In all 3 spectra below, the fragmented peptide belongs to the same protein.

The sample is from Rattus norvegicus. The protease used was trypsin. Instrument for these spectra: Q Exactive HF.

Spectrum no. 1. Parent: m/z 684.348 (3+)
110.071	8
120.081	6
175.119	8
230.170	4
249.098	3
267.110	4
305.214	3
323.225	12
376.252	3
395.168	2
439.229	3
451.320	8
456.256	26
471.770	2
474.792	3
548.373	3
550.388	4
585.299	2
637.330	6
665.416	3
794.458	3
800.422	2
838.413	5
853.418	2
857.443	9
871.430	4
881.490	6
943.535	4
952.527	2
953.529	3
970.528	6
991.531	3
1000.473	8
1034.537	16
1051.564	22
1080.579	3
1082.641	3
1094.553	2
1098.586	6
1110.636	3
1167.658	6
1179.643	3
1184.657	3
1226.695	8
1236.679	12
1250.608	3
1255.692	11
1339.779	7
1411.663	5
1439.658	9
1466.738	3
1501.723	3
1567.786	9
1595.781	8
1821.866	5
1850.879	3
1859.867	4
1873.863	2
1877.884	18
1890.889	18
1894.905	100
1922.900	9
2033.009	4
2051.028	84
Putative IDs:
* [TMTpro]-ATC[Carbamidomethyl]FSEPVNREPPSR (confidence 99%)
Peaks accounted for: 120.081 (imm. F) | 175.119 (y1) | 305.214 (tag ion) | 376.252 (b1) | 439.229 (y4-NH3) | 456.256 (y4) | 585.299 (y5) | 637.330 (b3) | 838.413 (y7-NH3) | 853.418 (b5-H2O) | 871.430 (b5) | 1000.473 (b6) | 1034.537 (y9-NH3) | 1051.564 (y9) | 1250.608 (y11-NH3) | 1466.738 (b10) | 1567.786 (a11) | 1595.781 (b11) | 2051.028 (precursor)

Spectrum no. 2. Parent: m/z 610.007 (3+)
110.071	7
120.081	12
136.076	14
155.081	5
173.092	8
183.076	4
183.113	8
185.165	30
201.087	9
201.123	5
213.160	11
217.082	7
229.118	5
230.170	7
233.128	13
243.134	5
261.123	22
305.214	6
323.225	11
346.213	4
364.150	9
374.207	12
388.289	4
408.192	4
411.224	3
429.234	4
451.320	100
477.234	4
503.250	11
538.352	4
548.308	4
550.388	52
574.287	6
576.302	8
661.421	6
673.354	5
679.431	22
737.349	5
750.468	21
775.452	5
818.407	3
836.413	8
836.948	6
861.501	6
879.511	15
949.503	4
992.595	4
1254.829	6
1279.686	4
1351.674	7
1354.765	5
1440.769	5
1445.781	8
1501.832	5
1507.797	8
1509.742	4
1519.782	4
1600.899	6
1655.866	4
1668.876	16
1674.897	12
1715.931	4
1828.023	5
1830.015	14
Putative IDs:
* LVSEFPYIEAEVK[TMTpro] (confidence 99%)
Peaks accounted for: 120.081 (imm. F) | 136.076 (imm. Y) | 173.092 (internal-EA-CO) | 183.076 (internal-EA-H2O) | 185.165 (a2) | 201.087 (internal-EA) | 201.123 (internal-EV-CO) | 213.160 (b2) | 217.082 (internal-SE) | 229.118 (internal-EV) | 233.128 (internal-PY-CO) | 243.134 (internal-IE) | 261.123 (internal-PY) | 305.214 (tag ion) | 364.150 (internal-SEF) | 374.207 (internal-PYI) | 408.192 (internal-FPY) | 411.224 (b4-H2O) | 429.234 (b4) | 451.320 (y1) | 477.234 (internal-YIEA) | 503.250 (internal-PYIE) | 548.308 (a5) | 550.388 (y2) | 574.287 (internal-PYIEA) | 576.302 (b5) | 661.421 (y3-H2O) | 673.354 (b6) | 679.431 (y3) | 750.468 (y4) | 818.407 (b7-H2O) | 836.413 (b7) | 861.501 (y5-H2O) | 879.511 (y5) | 949.503 (b8) | 992.595 (y6)

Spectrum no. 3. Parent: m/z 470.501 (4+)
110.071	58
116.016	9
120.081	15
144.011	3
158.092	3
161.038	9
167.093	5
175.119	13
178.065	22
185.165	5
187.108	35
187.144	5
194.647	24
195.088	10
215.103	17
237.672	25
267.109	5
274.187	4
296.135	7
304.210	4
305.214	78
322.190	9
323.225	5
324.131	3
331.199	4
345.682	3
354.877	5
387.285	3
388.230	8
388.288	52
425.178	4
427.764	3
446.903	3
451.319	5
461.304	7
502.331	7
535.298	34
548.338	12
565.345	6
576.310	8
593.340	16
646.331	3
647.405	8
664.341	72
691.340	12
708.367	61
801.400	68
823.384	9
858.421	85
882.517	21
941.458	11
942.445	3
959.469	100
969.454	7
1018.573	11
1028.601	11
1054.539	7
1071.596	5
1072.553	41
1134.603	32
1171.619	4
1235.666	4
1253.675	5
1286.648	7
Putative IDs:
* C[Carbamidomethyl]K[TMTpro]DVLTGHEFNVR (confidence 99%)
Peaks accounted for: 110.071 (imm. H) | 120.081 (imm. F) | 158.092 (y1-NH3) | 167.093 (internal-GH-CO) | 175.119 (y1) | 187.108 (internal-DV-CO) | 195.088 (internal-GH) | 215.103 (internal-DV) | 267.109 (internal-HE) | 274.187 (y2) | 296.135 (internal-TGH) | 305.214 (tag ion) | 324.131 (internal-GHE) | 345.682 (b3-H2O++) | 388.230 (y3) | 425.178 (internal-TGHE) | 535.298 (y4) | 548.338 (internal-K[TMTpro]D) | 565.345 (a2) | 576.310 (b2-NH3) | 593.340 (b2) | 646.331 (y5-H2O) | 647.405 (internal-K[TMTpro]DV) | 664.341 (y5) | 691.340 (b3-NH3) | 708.367 (b3) | 801.400 (y6) | 858.421 (y7) | 941.458 (y8-H2O) | 942.445 (y8-NH3) | 959.469 (y8) | 1054.539 (y9-H2O) | 1072.553 (y9) | 1171.619 (y10) | 1286.648 (y11)

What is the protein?
Glycerol-3-phosphate dehydrogenase, mitochondrial (Gpd2, P35571).

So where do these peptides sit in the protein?
ATCFSEPVNREPPSR (43-57), CKDVLTGHEFNVR (270-282), LVSEFPYIEAEVK (526-538).

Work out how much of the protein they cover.
covered=41; length=727 residues; coverage=6%